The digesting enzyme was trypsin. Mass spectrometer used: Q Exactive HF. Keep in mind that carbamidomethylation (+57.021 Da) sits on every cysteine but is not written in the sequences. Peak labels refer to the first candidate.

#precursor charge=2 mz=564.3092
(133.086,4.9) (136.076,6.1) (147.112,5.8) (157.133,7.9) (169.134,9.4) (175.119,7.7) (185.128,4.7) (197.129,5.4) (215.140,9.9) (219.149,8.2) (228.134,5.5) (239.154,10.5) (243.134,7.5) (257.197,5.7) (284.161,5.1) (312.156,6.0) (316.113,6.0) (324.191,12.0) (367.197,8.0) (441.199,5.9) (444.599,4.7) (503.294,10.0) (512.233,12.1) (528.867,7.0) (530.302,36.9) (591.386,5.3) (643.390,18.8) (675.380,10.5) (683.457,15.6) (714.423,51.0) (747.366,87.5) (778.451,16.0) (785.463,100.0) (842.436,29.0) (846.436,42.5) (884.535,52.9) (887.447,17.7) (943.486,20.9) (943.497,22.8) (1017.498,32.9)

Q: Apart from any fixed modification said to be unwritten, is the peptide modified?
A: Modifications to report: none.

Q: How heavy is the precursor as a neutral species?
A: 1126.604 Da = 2 × (m/z − 1.00728).

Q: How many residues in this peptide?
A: Residues: 10.

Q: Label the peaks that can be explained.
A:
ion	m/z
y1+	147.112
y4+	503.294
y6+	747.366
y7+	846.436
y8+	943.486
b2+	185.128
a2+	157.133
internal PVD	312.156
internal DEA	316.113
internal PVDE	441.199
internal PVDEA	512.233

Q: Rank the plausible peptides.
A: ALPVDEAWVK, probability 99%

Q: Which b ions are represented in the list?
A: b2.